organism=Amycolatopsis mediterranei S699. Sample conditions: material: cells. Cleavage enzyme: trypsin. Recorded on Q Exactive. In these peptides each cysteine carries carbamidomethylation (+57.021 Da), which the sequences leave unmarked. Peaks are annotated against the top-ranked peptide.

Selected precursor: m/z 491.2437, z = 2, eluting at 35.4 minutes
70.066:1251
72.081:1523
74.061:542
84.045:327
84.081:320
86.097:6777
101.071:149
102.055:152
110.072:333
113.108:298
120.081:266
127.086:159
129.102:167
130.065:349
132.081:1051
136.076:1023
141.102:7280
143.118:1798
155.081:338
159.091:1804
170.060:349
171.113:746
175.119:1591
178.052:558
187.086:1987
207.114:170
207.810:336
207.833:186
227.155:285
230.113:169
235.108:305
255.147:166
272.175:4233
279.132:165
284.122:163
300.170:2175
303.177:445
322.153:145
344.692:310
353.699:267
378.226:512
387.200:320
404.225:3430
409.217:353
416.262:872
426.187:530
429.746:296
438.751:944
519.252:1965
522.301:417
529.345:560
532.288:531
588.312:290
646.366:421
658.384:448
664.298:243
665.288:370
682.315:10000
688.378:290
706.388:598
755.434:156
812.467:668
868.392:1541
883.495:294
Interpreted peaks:
74.061: imm T
84.045: imm Q-NH3
86.097: imm L/I
101.071: imm Q
136.076: imm Y
159.091: imm W
175.119: y1
230.113: internal TQ
272.175: a2
300.170: b2
303.177: y2
387.200: y3-NH3
404.225: y3
426.187: y6-NH3(2+)
519.252: y4
664.298: y5-H2O
665.288: y5-NH3
682.315: y5
868.392: y6
Interpretation: LWYDTQR
Confidence: almost certain
Modifications: none
Chemical formula: C45H64N12O13
Calculated mass: 980.4716 Da
Precursor mass error: +1.3 ppm
Matched intensity: 56%
Bonds covered: 6 of 6
Stretches of unproven order: none
Likely also present: VAGPELGAIR (2+), giving b2 171.113, y4 416.262, y5 529.345, y6 658.384, y9 883.495